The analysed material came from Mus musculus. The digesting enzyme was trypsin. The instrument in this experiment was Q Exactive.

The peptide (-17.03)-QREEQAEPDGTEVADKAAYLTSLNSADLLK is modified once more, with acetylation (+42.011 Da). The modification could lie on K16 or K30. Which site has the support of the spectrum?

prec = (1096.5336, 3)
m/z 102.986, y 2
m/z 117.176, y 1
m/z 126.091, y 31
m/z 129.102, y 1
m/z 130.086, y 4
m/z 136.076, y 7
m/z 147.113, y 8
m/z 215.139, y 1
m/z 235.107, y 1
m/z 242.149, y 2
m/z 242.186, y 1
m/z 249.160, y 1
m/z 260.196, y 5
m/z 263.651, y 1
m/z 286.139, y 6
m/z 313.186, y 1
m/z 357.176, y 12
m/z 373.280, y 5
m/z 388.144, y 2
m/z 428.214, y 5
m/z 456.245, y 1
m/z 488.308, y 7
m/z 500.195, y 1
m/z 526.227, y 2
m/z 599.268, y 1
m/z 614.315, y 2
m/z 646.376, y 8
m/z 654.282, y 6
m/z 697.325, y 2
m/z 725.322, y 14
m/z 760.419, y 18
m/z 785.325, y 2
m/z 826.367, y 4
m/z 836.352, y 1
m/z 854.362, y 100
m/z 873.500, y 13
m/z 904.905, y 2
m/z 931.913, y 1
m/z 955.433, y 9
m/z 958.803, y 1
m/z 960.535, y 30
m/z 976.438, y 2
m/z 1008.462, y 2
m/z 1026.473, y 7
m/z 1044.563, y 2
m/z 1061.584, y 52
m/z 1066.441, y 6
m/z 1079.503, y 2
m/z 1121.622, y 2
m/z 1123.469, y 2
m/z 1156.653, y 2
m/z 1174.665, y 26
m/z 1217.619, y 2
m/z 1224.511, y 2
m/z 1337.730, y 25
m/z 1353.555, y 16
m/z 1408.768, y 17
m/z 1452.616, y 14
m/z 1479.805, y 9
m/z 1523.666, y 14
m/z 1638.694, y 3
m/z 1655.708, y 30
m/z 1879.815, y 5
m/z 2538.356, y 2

K16 carries the modification: (-17.03)-QREEQAEPDGTEVADK(+42.01)AAYLTSLNSADLLK. A modification at K16 accounts for y9 at 960.535, y10 at 1061.584 and y11 at 1174.665, whereas one at K30 does not.

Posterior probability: 0.99
What each peak is: 126.091 imm. K(ac)-NH3 | 129.102 y1-H2O | 130.086 y1-NH3 | 136.076 imm. Y | 147.113 y1 | 215.139 internal LT | 235.107 internal AY | 242.149 internal K(+42.01)A | 242.186 y2-H2O | 260.196 y2 | 286.139 internal DK(+42.01) | 313.186 internal K(+42.01)AA | 357.176 internal ADK(+42.01) | 373.280 y3 | 388.144 internal NSAD | 428.214 internal ADK(+42.01)A | 456.245 internal VADK(+42.01) | 488.308 y4 | 500.195 internal PDGTE | 526.227 b4 | 599.268 internal PDGTEV | 646.376 y6 | 654.282 b5 | 697.325 a6 | 725.322 b6 | 760.419 y7 | 826.367 a7 | 836.352 b7-H2O | 854.362 b7 | 873.500 y8 | 904.905 b16²⁺ | 931.913 b17-NH3²⁺ | 960.535 y9 | 1044.563 y10-NH3 | 1061.584 y10 | 1066.441 b9 | 1123.469 b10 | 1156.653 y11-H2O | 1174.665 y11 | 1217.619 y23²⁺ | 1224.511 b11 | 1337.730 y12 | 1353.555 b12 | 1408.768 y13 | 1452.616 b13 | 1479.805 y14 | 1523.666 b14 | 1638.694 b15 | 1879.815 b17